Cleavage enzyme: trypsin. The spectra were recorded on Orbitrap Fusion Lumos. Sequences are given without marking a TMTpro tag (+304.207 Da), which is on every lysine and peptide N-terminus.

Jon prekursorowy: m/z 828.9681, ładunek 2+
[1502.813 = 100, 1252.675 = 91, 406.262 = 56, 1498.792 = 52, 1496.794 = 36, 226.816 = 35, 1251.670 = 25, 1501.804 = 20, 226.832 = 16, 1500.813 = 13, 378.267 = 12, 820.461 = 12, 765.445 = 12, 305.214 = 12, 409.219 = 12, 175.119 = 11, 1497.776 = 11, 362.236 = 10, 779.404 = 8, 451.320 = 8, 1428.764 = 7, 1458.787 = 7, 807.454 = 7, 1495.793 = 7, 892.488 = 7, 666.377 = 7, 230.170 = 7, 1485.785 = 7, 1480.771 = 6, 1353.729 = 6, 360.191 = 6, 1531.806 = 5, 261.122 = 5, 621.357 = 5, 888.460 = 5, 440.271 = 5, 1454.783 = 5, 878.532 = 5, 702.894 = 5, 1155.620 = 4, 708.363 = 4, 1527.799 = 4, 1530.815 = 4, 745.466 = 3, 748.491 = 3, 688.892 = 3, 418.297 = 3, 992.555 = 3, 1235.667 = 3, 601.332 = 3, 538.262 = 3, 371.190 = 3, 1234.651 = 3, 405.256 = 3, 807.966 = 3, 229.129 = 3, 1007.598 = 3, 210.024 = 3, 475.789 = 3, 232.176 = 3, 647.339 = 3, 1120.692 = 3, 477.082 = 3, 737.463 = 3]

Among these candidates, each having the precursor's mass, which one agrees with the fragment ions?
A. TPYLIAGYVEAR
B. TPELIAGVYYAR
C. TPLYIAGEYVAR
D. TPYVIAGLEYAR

Which one? D, TPYVIAGLEYAR.

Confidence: 0.99
Matched peaks: y1 = 175.119 | y3 = 409.219 | y4 = 538.262 | y6 = 708.363 | y7 = 779.404 | y8 = 892.488 | y11 = 1251.670 | b1 = 406.262 | b3 = 666.377 | b4 = 765.445 | b5 = 878.532 | y2-NH3 = 229.129 | y11-NH3 = 1234.651 | a1 = 378.267 | PYV internal = 360.191 | AGLE internal = 371.190 | PYVIAG internal = 601.332 | cleaved tag = 305.214